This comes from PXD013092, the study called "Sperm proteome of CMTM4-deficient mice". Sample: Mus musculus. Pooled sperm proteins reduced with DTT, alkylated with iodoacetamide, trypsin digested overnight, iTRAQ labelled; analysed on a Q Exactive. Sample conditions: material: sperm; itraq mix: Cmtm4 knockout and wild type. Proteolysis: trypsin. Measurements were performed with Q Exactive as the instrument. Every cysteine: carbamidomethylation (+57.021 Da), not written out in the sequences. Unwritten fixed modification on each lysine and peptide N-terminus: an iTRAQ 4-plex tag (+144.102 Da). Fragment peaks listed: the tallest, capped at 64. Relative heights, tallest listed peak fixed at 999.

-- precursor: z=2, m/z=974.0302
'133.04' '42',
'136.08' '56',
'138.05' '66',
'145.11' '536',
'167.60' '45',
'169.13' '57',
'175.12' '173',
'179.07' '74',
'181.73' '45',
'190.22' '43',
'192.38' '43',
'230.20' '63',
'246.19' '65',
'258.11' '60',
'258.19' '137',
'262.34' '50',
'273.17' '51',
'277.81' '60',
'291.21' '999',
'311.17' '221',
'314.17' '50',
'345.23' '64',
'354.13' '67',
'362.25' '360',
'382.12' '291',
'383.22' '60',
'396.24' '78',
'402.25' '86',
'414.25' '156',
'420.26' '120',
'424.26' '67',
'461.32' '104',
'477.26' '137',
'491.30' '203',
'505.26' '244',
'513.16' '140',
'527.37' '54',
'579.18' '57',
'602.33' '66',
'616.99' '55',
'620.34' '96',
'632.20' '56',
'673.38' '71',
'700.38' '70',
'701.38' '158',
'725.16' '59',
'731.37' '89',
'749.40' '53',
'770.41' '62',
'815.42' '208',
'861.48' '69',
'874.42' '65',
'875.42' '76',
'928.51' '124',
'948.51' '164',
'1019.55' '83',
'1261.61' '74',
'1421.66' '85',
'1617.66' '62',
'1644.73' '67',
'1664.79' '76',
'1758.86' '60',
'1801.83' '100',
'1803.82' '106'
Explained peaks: imm(C(cam)) = 133.04 | tag ion = 145.11 | a1+ = 230.20 | internal-QE = 258.11 | b1+ = 258.19 | y1+ = 291.21 | internal-PVN = 311.17 | b2+ = 345.23 | y2-H2O+ = 402.25 | y2+ = 420.26 | internal-PVNI = 424.26 | a3+ = 477.26 | y3+ = 491.30 | b3+ = 505.26 | y4-H2O+ = 602.33 | y4+ = 620.34 | y11++ = 673.38 | b5+ = 701.38 | y5-NH3+ = 731.37 | b6+ = 815.42 | y6+ = 861.48 | b7+ = 928.51 | y7+ = 948.51 | y8+ = 1019.55
Leading candidate: ISCPVNIASIQEAEK, probability 0.99
Molecular formula: C78[13C]6H143N21[15N]2O27S
Error: +3.7 ppm
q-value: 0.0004
Protein match: Thioredoxin domain-containing protein 16 (Txndc16, Q7TN22)
Residues: 498-512
Species: Mus musculus
Order not fixed by the main ion series: I10-Q11